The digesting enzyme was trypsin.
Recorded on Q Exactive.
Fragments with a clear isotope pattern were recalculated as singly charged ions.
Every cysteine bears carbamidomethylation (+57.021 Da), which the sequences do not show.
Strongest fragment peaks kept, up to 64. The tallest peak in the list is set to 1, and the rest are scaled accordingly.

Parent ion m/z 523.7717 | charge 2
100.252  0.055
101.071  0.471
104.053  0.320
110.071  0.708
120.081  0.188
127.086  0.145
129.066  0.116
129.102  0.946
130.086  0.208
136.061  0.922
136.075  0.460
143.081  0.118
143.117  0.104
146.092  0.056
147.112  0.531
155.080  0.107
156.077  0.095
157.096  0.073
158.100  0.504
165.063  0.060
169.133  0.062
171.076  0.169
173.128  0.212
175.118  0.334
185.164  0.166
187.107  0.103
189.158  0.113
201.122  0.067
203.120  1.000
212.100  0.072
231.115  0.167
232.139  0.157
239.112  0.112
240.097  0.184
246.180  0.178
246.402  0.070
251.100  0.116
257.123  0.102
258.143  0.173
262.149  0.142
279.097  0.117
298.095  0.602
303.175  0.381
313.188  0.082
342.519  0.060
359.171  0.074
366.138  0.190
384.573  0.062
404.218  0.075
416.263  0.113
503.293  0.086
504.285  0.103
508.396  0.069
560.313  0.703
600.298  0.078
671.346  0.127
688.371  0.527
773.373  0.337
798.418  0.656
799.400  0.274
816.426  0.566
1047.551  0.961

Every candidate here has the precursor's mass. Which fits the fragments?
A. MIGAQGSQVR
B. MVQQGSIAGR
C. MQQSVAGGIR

B, sequence MVQQGSIAGR.

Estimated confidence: confident
Identified fragments:
y1 175.118
y2 232.139
y3 303.175
y4 416.263
y5 503.293
y6 560.313
y7 688.371
y8 816.426
b2 231.115
b3 359.171
y7-NH3 671.346
y8-H2O 798.418
y8-NH3 799.400
a2 203.120
int(GSI) 258.143
imm. Q 101.071
imm. M 104.053